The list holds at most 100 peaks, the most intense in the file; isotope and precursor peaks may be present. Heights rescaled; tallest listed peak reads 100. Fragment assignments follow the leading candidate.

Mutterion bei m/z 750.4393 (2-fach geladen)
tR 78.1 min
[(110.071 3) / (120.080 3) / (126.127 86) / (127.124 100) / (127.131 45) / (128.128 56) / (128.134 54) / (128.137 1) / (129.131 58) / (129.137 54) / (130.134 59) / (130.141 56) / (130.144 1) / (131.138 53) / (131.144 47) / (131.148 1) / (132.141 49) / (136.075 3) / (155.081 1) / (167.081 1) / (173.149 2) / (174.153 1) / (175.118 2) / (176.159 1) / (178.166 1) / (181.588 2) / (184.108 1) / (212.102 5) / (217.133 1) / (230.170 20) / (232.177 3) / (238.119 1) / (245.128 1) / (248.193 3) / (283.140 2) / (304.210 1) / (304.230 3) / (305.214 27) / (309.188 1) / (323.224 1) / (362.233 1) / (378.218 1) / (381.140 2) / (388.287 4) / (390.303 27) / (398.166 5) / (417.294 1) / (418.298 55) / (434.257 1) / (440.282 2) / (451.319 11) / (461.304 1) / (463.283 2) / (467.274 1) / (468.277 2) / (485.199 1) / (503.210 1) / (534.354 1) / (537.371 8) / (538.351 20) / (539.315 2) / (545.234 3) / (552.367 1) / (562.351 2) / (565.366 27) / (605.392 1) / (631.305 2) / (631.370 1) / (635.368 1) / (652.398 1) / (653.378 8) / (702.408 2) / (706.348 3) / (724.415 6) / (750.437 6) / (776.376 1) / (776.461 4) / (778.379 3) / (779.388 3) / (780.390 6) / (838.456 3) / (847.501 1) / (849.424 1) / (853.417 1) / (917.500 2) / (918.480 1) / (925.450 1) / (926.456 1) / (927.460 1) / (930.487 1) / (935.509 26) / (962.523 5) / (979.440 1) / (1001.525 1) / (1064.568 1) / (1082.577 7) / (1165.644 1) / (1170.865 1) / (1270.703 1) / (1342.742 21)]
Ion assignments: y1 451.319, y2 538.351, y3 653.378, y4 724.415, y5 838.456, y6 935.509, y7 1082.577, b1 418.298, b2 565.366, b4 776.461, b5 847.501, b6 962.523, y3-18 635.368, y6-18 917.500, y6-17 918.480, y7-18 1064.568, a1 390.303, a2 537.371, p^2+ 750.437, internal PN-28 184.108, internal PN 212.102, internal FP-28 217.133, internal FP 245.128, internal PNA 283.140, internal PNAD 398.166, internal PNADS 485.199, imm(F) 120.080, whole tag 305.214, reporter ion 126.127, reporter ion 127.124, reporter ion 127.131, reporter ion 128.128, reporter ion 128.134, reporter ion 128.137, reporter ion 129.131, reporter ion 129.137, reporter ion 130.134, reporter ion 130.141, reporter ion 130.144, reporter ion 131.138, reporter ion 131.144, reporter ion 131.148, reporter ion 132.141
Hits:
* [+304.2071]-LFPNADSK[+304.2071] | 0.99
PTMs: a TMTpro tag on the N-terminus and a TMTpro tag on K8; Chemical formula: C56[13C]14H112N12[15N]4O19; Theoretical neutral mass: 1498.8641 Da; Share of listed intensity explained: 88%; Bonds covered: 7 of 7; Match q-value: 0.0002; Protein match: Mitogen-activated protein kinase 1 (Mapk1, P63085); Location: 276-283; Organism: Mus musculus; Measured neutral mass: 1498.864 Da

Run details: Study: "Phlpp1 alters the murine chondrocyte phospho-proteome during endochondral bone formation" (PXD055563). Source organism: Mus musculus. Sample conditions: material: chondrocytes; extract: total protein (unenriched); fraction: 03. Protease: trypsin. The instrument in this experiment was Orbitrap Fusion Lumos.